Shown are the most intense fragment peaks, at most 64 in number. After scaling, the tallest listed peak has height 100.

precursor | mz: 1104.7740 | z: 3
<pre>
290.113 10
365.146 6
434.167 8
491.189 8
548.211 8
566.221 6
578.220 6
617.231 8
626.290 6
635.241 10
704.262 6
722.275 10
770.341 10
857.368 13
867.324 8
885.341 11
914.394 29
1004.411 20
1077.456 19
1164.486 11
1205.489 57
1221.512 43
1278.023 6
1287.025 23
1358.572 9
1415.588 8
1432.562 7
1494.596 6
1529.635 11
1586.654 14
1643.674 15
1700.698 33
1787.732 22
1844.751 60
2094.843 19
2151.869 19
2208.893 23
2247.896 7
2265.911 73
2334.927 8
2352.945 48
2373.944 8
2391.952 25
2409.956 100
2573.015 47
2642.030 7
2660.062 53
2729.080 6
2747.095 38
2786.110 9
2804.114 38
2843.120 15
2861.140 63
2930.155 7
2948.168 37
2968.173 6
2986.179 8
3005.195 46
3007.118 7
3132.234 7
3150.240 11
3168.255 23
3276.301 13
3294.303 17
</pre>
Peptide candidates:
* GSYGSGGSSYGSGGGSYGSGGGGGGHGSYGSGSSSGGYR (0.99)
PTMs: none; Chemical formula: C133H186N44O57; Precursor error: -0.2 ppm; Backbone bonds with an ion: 29 of 38; Species: Homo sapiens; Residues whose order the peaks leave open: G1-S2, S5-G6, G32-S33, S34-R39
Peak labels:
m/z 626.290: y6
m/z 770.341: y8
m/z 857.368: y9
m/z 914.394: y10
m/z 1077.456: y11
m/z 1164.486: y12
m/z 1221.512: y13
m/z 1358.572: y14
m/z 1415.588: y15
m/z 1529.635: y17
m/z 1586.654: y18
m/z 1643.674: y19
m/z 1700.698: y20
m/z 1787.732: y21
m/z 1844.751: y22
m/z 1004.411: y23²⁺
m/z 2094.843: y24
m/z 2151.869: y25
m/z 2208.893: y26
m/z 2265.911: y27
m/z 2352.945: y28
m/z 2409.956: y29
m/z 1205.489: y29²⁺
m/z 2573.015: y30
m/z 1287.025: y30²⁺
m/z 2660.062: y31
m/z 2747.095: y32
m/z 2804.114: y33
m/z 2948.168: y35
m/z 3005.195: y36
m/z 3168.255: y37
m/z 365.146: b4
m/z 566.221: b7
m/z 2247.896: y27-H2O
m/z 2334.927: y28-H2O
m/z 2391.952: y29-H2O
m/z 1278.023: y30-H2O²⁺
m/z 2642.030: y31-H2O
m/z 2729.080: y32-H2O
m/z 2786.110: y33-H2O
m/z 2930.155: y35-H2O
m/z 1494.596: y36-NH3²⁺
m/z 3150.240: y37-H2O
m/z 290.113: b3-H2O
m/z 434.167: b5-H2O
m/z 491.189: b6-H2O
m/z 548.211: b7-H2O
m/z 635.241: b8-H2O
m/z 722.275: b9-H2O
m/z 885.341: b10-H2O

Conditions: Biological source: Pseudomonas aeruginosa BWHPSA046. Sample details: strain: PAO1; material: total cell lysate; extract: streptavidin enrichment of desthiobiotin-clicked proteins. Digestion: trypsin. Mass spectrometer: Q Exactive Plus. Peaks come from MaxQuant's processed lists, in which most multiply charged fragments are given as 1+.